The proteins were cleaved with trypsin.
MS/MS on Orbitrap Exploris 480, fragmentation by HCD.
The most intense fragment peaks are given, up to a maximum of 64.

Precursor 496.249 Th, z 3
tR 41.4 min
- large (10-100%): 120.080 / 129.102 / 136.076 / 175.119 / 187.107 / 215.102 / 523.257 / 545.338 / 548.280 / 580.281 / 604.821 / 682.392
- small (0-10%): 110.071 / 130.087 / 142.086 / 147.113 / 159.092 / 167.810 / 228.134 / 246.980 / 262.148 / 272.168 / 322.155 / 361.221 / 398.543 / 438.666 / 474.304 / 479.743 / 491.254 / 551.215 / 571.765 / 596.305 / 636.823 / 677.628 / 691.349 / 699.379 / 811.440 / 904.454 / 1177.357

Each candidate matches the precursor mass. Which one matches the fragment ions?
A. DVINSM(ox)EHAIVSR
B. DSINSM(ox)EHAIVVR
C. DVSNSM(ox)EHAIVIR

Pick A, DVINSM(ox)EHAIVSR.

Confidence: 99%
Fragment ions:
  110.071 imm(H)
  175.119 y1
  187.107 a2
  215.102 b2
  228.134 int. IN
  262.148 y2
  361.221 y3
  474.304 y4
  479.743 y8^2+
  523.257 y9^2+
  545.338 y5
  548.280 y10-64^2+
  571.765 y10-17^2+
  580.281 y10^2+
  604.821 y11-64^2+
  636.823 y11^2+
  682.392 y6
  811.440 y7